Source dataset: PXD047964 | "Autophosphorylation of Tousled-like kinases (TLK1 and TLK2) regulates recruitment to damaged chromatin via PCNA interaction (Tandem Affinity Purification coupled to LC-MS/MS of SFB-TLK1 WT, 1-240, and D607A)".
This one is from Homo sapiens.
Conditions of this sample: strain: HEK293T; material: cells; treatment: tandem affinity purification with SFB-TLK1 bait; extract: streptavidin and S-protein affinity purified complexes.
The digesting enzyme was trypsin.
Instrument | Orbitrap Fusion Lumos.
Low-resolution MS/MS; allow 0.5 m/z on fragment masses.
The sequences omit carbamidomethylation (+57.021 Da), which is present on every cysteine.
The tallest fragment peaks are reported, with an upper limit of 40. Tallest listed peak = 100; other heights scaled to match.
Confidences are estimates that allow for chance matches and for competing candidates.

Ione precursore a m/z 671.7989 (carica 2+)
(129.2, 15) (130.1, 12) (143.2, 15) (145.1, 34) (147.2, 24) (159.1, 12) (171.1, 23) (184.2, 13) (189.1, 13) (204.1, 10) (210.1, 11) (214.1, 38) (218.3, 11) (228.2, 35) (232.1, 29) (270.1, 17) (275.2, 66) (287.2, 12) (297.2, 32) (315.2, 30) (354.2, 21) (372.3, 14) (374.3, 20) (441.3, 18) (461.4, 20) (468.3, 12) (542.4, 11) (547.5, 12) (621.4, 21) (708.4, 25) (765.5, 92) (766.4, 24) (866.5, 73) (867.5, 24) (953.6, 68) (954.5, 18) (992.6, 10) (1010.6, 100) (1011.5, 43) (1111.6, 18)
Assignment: SGSTGSTGSCSVGAK 99%
Elemental formula: C50H87N17O24S
Theoretical neutral mass: 1341.5831 Da
Error: +0.1 ppm
Share of listed intensity explained: 78%
Bond coverage: 13 of 14
Taxon: Homo sapiens
Precursor neutral mass: 1341.583 Da
Cleavage: one end was not made by the enzyme
Residues whose order the peaks leave open: S1-G2
Marked peaks: 1010.6 y11; 765.5 y8; 866.5 y9; 953.6 y10; 275.2 y3; 1011.5 y11 iso1; 214.1 b3-H2O; 145.1 b2; 315.2 b4-H2O; 232.1 b3; 708.4 y7; 766.4 y8 iso1; 147.2 y1; 867.5 y9 iso1; 621.4 y6; 461.4 y5; 374.3 y4; 954.5 y10 iso1; 1111.6 y12; 129.2 y1-H2O; 372.3 b5-H2O; 547.5 y12-H2O 2+; 468.3 y10-H2O 2+; 218.3 y2; 992.6 y11-H2O; 204.1 a3